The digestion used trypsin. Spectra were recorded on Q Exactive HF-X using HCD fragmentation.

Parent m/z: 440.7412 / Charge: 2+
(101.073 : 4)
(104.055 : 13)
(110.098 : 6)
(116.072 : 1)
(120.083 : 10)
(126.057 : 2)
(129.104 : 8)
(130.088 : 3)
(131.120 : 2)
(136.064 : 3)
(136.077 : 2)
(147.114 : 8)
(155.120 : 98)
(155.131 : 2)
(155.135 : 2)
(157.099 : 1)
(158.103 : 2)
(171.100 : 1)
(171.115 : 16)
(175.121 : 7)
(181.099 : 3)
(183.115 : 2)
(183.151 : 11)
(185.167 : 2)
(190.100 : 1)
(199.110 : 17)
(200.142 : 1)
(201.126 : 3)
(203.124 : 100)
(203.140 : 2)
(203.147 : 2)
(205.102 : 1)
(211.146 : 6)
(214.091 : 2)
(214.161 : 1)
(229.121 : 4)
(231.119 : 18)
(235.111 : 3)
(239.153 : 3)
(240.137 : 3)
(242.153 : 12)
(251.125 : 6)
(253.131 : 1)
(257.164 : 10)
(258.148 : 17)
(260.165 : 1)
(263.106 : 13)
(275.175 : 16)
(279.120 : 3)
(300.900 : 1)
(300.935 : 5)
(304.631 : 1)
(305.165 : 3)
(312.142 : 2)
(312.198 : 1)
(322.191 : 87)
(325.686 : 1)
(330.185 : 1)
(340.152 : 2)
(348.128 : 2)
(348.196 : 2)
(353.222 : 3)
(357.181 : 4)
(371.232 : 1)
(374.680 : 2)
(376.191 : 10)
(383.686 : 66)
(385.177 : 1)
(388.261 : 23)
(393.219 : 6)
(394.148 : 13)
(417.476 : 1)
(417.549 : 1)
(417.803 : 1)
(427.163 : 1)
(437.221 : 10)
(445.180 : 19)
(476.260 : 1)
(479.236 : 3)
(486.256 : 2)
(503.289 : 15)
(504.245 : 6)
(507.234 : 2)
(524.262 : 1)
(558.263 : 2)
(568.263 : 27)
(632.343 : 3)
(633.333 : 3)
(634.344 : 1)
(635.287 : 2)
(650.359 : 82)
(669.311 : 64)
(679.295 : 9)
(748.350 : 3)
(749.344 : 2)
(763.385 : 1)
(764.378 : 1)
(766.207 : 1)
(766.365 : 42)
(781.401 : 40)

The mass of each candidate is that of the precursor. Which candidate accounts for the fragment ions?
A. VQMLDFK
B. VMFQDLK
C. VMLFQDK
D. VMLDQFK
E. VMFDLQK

Which one? E, VMFDLQK. The b and y ions that match come to 2 for A, 5 for B, 4 for C, 4 for D and 7 for E.

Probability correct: 0.99
Ion assignments: imm(Q) = 101.073; imm(M) = 104.055; imm(F) = 120.083; y1-H2O = 129.104; y1-NH3 = 130.088; y1 = 147.114; a2 = 203.124; b2 = 231.119; y2-H2O = 257.164; y2-NH3 = 258.148; y2 = 275.175; y5^2+ = 325.686; int(DLQ) = 357.181; y3-NH3 = 371.232; int(FDL) = 376.191; y3 = 388.261; int(MFD) = 394.148; y4 = 503.289; int(MFDL) = 507.234; y5-H2O = 632.343; y5-NH3 = 633.333; y5 = 650.359; y6-H2O = 763.385; y6-NH3 = 764.378; y6 = 781.401
Probable second peptide in the scan: IPTMDFR/2 at m/z 440.23, with y1 = 175.121; b2 = 211.146; b3 = 312.198; y2 = 322.191; y3 = 437.221; b5 = 558.263; y4 = 568.263; y5 = 669.311; y6 = 766.365